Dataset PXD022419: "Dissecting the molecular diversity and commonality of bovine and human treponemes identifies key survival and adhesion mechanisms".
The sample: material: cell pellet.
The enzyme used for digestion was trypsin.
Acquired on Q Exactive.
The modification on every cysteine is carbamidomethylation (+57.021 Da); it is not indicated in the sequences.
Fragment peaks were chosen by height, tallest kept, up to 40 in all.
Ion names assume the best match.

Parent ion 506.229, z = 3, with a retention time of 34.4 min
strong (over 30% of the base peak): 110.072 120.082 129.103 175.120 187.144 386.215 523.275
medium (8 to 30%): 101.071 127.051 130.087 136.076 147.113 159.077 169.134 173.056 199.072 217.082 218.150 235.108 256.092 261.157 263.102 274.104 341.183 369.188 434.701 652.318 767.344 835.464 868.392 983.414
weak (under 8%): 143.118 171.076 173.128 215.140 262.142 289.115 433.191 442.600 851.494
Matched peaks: 120.082 immonium F, 386.215 y3, 110.072 immonium H, 187.144 int(TI-CO), 523.275 y4, 175.120 y1, 868.392 y7, 274.104 b3, 652.318 y5, 983.414 y8, 256.092 b3-H2O, 263.102 int(FD), 767.344 y6, 235.108 int(FD-CO), 434.701 y7++, 369.188 y3-NH3, 173.056 b2, 217.082 int(DT), 199.072 int(DT-H2O), 262.142 y4++, 215.140 int(TI)
Best hit: GDTIFDTDEHPNR (firm, 99%)
Molecular formula: C63H93N19O25
Matched intensity: 68%
Backbone bonds with an ion: 9 of 12
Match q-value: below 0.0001
Neutral mass: 1515.665 Da
Residues whose order the peaks leave open: G1-D2, I4-F5, P11-N12